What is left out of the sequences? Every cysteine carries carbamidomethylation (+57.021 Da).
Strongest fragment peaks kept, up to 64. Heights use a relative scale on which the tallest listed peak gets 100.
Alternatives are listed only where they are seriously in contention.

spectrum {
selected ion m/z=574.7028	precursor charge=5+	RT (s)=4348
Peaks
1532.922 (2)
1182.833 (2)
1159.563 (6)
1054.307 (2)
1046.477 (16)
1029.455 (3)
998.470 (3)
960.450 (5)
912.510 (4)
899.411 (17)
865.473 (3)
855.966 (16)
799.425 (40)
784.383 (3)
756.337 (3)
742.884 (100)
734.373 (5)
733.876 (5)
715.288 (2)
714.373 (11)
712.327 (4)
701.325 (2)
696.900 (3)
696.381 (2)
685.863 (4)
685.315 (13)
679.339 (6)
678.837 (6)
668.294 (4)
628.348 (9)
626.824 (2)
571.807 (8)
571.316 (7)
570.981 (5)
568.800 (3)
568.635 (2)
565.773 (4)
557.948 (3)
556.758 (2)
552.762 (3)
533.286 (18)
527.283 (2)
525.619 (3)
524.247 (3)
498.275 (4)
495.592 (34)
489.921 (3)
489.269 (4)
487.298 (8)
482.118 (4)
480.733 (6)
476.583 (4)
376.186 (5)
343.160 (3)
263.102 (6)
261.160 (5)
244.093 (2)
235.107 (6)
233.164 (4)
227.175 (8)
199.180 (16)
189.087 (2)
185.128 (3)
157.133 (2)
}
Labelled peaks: y4 = 487.298, y8 2+ = 498.275, y9 2+ = 571.807, y10 2+ = 628.348, y11 2+ = 685.863, y12 2+ = 714.373, y12 3+ = 476.583, y13 2+ = 742.884, y13 3+ = 495.592, y14 2+ = 799.425, y14 3+ = 533.286, y15 2+ = 855.966, y15 3+ = 570.981, y16 2+ = 912.510, b2 = 185.128, b6 = 685.315, b7 = 784.383, b8 = 899.411, b9 = 1046.477, b10 = 1159.563, y8-H2O 2+ = 489.269, y13-H2O 2+ = 733.876, y13-NH3 2+ = 734.373, b6-NH3 = 668.294, b9-NH3 = 1029.455, a2 = 157.133, int. IL-CO = 199.180, int. IL = 227.175, int. FI-CO = 233.164, int. DF-CO = 235.107, int. EN = 244.093, int. FI = 261.160, int. DF = 263.102, int. NEV = 343.160, int. DFI = 376.186, y15 3+ iso1 = 571.316
Proposed peptide: LAQENEVDFILLGGDLFHENKPSRK, firm
Theoretical neutral mass: 2868.4770 Da
Error: +0.2 ppm
Bond coverage: 14 of 24
Protein match: Double-strand break repair protein MRE11 (MRE11, P49959)
Residues: 46-70
Species: Homo sapiens
Observed mass: 2868.478 Da
Stretches of unproven order: L1-A2, Q3-E6, H18-K21, P22-K25

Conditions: organism=Homo sapiens. Experimental condition: strain: JVM2; material: nuclear protein extract; genotype: BioID2-SOX11 fusion; treatment: doxycycline 0.1 ug/mL and biotin 50 uM; time: 24 h; extract: streptavidin pull-down of biotinylated proteins. The digesting enzyme was trypsin. Precursors were fragmented using HCD; instrument: Orbitrap Fusion Lumos.